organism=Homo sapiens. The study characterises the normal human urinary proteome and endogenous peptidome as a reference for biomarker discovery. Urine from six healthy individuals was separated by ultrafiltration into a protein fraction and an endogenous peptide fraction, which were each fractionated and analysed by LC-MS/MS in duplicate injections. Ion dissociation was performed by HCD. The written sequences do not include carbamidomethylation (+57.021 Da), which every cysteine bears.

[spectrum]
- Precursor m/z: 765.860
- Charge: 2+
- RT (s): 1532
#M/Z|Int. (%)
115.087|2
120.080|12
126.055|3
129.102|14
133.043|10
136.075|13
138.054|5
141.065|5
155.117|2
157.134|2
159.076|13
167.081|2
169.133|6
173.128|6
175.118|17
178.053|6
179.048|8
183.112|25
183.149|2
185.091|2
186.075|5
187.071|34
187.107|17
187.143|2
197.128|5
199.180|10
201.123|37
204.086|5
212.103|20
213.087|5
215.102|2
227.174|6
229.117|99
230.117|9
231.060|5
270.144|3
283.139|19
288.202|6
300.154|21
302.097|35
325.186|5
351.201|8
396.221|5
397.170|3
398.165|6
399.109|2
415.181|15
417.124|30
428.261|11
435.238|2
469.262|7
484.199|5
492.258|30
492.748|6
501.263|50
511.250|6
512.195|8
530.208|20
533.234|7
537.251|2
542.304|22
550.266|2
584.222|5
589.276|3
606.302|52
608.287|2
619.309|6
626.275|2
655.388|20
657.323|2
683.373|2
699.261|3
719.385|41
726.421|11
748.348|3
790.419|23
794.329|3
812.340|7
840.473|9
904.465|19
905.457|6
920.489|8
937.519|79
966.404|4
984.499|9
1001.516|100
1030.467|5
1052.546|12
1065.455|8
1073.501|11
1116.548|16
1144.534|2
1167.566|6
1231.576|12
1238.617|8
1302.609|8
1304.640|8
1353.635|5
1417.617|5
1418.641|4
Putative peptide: IDADDPNALNGM(+15.99)LR
ID confidence: 0.90
Calculated monoisotopic mass: 1529.7144 Da
Explained intensity: 75%
Cleavages seen: 12 of 13
Protein: Cadherin-2 (CDH2, P19022)
Location: 292-305
Taxon: Homo sapiens
Identified fragments: 1001.516 y_9, 229.117 b_2, 937.519 y_9-CH4SO, 606.302 y_5, 501.263 y_9++, 719.385 y_6, 201.123 a_2, 302.097 internal DAD, 187.071 internal DA, 492.258 y_4, 417.124 internal DADD, 790.419 y_7, 542.304 y_5-CH4SO, 300.154 b_3, 212.103 internal PN, 655.388 y_6-CH4SO, 530.208 b_5, 283.139 internal PNA, 904.465 y_8, 175.118 y_1, 1116.548 y_10, 415.181 b_4, 159.076 internal DA-CO, 1231.576 y_11, 1052.546 y_10-CH4SO, 726.421 y_7-CH4SO, 428.261 y_4-CH4SO, 984.499 y_9-NH3, 512.195 b_5-H2O, 1238.617 y_12-CH4SO, 1302.609 y_12, 469.262 y_9-CH4SO++, 812.340 b_8, 398.165 internal DPNA, 288.202 y_2, 1167.566 y_11-CH4SO, 492.748 y_9-NH3++, 396.221 internal PNAL, 1353.635 y_13-CH4SO, 213.087 internal DP, 231.060 internal DD, 794.329 b_8-H2O, 589.276 y_5-NH3, 397.170 b_4-H2O, 435.238 y_3, 550.266 y_10-NH3++, 185.091 internal DP-CO